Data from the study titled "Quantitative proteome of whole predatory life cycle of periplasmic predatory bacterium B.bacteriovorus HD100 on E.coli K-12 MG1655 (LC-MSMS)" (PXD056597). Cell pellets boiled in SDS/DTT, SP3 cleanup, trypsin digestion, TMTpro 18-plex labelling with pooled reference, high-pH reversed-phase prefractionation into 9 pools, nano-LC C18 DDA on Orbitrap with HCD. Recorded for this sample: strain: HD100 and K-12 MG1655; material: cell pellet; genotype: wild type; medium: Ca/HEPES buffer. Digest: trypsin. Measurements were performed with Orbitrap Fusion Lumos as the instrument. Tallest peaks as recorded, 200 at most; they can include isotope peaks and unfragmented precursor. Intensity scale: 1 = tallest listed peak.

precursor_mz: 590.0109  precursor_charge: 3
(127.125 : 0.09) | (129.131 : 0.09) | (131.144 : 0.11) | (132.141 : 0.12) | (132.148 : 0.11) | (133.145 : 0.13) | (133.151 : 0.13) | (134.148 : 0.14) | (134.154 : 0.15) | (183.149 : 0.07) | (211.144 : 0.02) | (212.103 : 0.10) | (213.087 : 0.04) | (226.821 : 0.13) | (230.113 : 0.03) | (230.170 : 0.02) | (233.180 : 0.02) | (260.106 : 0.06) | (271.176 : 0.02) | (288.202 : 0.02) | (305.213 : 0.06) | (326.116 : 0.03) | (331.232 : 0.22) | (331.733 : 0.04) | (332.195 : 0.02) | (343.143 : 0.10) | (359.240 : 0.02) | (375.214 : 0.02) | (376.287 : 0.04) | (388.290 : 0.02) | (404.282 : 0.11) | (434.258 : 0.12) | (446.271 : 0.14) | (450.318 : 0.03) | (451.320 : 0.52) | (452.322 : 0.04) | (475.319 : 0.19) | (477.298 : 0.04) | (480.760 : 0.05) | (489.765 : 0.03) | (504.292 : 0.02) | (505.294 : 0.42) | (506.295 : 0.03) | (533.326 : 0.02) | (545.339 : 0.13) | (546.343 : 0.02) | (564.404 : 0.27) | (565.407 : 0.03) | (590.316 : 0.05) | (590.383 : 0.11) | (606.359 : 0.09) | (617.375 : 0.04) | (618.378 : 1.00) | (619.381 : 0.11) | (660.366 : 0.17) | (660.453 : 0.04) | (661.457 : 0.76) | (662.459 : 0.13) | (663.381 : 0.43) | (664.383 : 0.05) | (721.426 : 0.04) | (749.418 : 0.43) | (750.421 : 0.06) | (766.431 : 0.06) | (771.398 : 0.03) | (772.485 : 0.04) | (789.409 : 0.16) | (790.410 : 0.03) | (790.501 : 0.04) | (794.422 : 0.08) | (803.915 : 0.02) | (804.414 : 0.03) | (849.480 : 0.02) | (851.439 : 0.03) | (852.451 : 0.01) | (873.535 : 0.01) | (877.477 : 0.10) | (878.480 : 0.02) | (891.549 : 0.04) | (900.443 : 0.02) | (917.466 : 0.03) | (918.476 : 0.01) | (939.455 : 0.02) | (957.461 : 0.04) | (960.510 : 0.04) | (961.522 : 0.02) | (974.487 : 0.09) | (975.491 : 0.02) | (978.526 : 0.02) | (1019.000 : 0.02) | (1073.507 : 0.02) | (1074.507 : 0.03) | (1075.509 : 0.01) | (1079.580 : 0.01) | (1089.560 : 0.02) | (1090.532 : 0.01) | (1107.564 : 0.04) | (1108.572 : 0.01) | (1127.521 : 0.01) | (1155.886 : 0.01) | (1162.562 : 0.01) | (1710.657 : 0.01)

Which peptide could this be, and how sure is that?
(+304.21)-EAIMQTEPLK(+304.21)
Chance of being right: 0.99

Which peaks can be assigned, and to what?
b3 = 618.378 | y3 = 661.457 | y1 = 451.320 | b4 = 749.418 | b2 = 505.294 | y2 = 564.404 | y3++ = 331.232 | reporter = 134.154 | reporter = 134.148 | reporter = 133.145 | y3 iso1 = 662.459 | reporter = 133.151 | b1 = 434.258 | reporter = 132.141 | reporter = 131.144 | reporter = 132.148 | b3 iso1 = 619.381 | b5 = 877.477 | internal QT-H2O = 212.103 | reporter = 129.131 | reporter = 127.125 | internal PL-CO = 183.149 | b4 iso1 = 750.421 | whole tag = 305.213 | internal MQ = 260.106 | b6-H2O = 960.510 | y4-H2O = 772.485 | y4 = 790.501 | y1 iso1 = 452.322 | a2 = 477.298 | y3++ iso1 = 331.733 | b7 = 1107.564 | y5 = 891.549 | a4 = 721.426 | b2 iso1 = 506.295 | internal QT = 230.113 | y2 iso1 = 565.407 | b6 = 978.526 | b5 iso1 = 878.480 | internal PL = 211.144 | a5 = 849.480 | b7-H2O = 1089.560 | b7 iso1 = 1108.572 | b7-NH3 = 1090.532 | y5-H2O = 873.535
Further peaks fit a co-eluting peptide: (+304.21)-VAMGMGQEDVSALR [z=3] - y2 = 288.202 | y3 = 359.240 | y4 = 446.271 | b2 = 475.319 | y5 = 545.339 | b3 = 606.359 | y6 = 660.366 | b4 = 663.381 | y7 = 789.409 | b5 = 794.422 | b6 = 851.439 | y8 = 917.466 | y9 = 974.487